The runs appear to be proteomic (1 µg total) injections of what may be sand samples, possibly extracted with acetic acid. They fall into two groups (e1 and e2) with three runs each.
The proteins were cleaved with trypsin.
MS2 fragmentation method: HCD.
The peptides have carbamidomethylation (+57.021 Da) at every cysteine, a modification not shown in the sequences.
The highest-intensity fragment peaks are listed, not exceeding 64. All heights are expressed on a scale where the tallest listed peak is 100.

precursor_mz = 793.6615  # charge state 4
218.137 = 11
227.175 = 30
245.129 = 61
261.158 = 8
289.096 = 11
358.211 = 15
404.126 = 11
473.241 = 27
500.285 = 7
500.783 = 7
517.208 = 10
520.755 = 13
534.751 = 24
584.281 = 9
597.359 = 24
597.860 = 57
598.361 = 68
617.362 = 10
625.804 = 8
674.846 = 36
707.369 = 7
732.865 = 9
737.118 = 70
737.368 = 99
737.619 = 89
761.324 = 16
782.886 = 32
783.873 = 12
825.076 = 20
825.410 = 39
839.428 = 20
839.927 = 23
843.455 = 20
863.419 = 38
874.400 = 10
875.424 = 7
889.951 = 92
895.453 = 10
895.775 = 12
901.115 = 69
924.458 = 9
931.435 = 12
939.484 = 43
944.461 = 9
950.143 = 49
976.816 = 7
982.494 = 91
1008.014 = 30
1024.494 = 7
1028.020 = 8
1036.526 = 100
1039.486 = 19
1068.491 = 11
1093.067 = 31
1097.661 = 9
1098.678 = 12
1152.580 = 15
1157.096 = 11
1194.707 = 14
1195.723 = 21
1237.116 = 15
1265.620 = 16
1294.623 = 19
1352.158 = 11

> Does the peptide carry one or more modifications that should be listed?
No reportable modification.

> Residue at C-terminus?
It is arginine (R).

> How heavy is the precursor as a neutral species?
It comes to 3170.617 Da, via (m/z − 1.00728) × 4.

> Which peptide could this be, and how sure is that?
IIPFLDCQIGHVTLSEGYERPELTLDR
Confidence: 99%

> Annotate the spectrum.
b2 227.175 | internal PF 245.129 | internal FL 261.158 | internal CQ 289.096 | internal IPF 358.211 | internal DCQ 404.126 | internal PFLD 473.241 | y8^2 500.285 | y8^2 13C 500.783 | internal LDCQ 517.208 | y5 617.362 | y11^2 674.846 | y25^4 737.118 | y25^4 13C 737.368 | y25^4 13C2 737.619 | y13^2 782.886 | y21^3 825.076 | y21^3 13C 825.410 | y14^2 839.428 | y14^2 13C 839.927 | y7 843.455 | y22^3 863.419 | y15^2 889.951 | y23^3 901.115 | y16^2 939.484 | y24^3 950.143 | y25^3 982.494 | y17^2 1008.014 | y18-NH3^2 1028.020 | y18^2 1036.526 | y19^2 1093.067 | y20^2 1157.096 | y21^2 1237.116 | y22^2 1294.623